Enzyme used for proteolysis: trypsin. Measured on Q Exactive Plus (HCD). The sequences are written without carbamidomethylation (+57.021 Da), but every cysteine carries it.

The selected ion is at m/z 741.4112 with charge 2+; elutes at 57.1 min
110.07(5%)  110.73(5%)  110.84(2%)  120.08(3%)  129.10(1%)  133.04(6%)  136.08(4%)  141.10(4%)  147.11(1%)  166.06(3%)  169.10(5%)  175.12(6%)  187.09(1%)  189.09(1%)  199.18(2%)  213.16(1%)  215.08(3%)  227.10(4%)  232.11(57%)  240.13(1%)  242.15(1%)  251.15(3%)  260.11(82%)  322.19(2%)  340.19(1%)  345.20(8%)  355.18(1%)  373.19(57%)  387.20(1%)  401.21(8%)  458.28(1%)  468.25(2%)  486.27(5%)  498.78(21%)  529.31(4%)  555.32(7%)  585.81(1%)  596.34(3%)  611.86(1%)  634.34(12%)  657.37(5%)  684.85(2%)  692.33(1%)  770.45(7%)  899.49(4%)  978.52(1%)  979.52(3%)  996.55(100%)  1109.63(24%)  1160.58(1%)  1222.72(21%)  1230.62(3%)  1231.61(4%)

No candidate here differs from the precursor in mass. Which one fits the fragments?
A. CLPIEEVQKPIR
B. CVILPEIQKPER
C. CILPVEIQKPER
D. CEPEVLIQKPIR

It's B: CVILPEIQKPER. Matched b and y ion counts: 1 for A, 15 for B, 7 for C and 1 for D.

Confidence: near certain
Ion assignments: y1 175.12 | y3 401.21 | y4 529.31 | y5 657.37 | y6 770.45 | y7 899.49 | y8 996.55 | y8²⁺ 498.78 | y9 1109.63 | y9²⁺ 555.32 | y10 1222.72 | y10²⁺ 611.86 | b2 260.11 | b3 373.19 | b4 486.27 | y8-NH3 979.52 | b3-H2O 355.18 | a1 133.04 | a2 232.11 | a3 345.20 | a4 458.28 | internal VI 213.16 | internal PE 227.10 | internal IQ 242.15 | internal LPE 340.19 | internal PEIQ 468.25 | internal PEIQK 596.34